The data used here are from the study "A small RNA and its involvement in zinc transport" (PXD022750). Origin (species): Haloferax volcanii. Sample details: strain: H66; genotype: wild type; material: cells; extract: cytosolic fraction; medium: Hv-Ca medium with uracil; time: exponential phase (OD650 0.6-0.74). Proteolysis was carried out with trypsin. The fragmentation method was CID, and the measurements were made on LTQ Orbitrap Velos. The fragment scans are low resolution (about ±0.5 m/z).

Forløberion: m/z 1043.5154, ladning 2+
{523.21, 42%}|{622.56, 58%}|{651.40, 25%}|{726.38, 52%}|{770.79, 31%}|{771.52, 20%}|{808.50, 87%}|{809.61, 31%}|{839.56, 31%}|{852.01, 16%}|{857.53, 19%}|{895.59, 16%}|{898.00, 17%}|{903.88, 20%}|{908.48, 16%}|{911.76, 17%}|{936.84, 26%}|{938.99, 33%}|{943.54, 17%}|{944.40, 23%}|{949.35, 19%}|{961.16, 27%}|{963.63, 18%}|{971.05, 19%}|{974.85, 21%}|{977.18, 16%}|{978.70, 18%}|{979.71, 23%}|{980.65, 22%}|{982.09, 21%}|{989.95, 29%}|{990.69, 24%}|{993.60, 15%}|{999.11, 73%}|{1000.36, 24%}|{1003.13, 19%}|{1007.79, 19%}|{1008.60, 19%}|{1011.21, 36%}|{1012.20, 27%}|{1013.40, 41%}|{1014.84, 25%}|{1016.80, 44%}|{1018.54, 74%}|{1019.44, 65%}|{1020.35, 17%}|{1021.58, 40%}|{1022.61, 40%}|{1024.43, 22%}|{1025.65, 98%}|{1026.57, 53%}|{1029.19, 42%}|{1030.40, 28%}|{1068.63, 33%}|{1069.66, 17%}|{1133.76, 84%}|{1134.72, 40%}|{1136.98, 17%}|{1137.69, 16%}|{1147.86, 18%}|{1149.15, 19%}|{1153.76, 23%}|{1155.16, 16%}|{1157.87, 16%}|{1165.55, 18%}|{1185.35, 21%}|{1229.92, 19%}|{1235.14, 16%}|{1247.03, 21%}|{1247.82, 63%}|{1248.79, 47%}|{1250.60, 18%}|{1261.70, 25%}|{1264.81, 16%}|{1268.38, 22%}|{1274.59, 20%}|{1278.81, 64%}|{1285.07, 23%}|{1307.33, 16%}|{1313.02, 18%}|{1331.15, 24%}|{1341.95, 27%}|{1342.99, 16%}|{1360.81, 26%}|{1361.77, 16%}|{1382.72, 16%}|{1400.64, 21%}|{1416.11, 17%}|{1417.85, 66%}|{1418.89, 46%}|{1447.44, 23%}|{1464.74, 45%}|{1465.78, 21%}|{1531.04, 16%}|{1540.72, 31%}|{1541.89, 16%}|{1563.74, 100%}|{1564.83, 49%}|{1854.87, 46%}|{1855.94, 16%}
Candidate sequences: {"[-17.0265]-QVEESLGLNDPIWVQYGR": "99%"}
Elemental formula: C94H140N24O30 | Monoisotopic mass: 2085.0167 Da | Error: -0.2 ppm | Bonds covered: 11 of 17 | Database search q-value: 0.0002 | Observed mass: 2085.016 Da
Assigned peaks: 523.21 y4 | 622.56 y5 | 808.50 y6 | 1018.54 y8 | 1133.76 y9 | 1247.82 y10 | 1360.81 y11 | 1417.85 y12 | 1531.04 y13 | 726.38 b7 | 839.56 b8 | 1068.63 b10 | 1165.55 b11 | 1278.81 b12 | 1464.74 b13 | 1563.74 b14 | 1854.87 b16 | 651.40 b6-H2O | 1261.70 b12-NH3 | 809.61 y6+i | 1069.66 b10+i | 1134.72 y9+i | 1248.79 y10+i | 1361.77 y11+i | 1418.89 y12+i | 1465.78 b13+i | 1564.83 b14+i | 1855.94 b16+i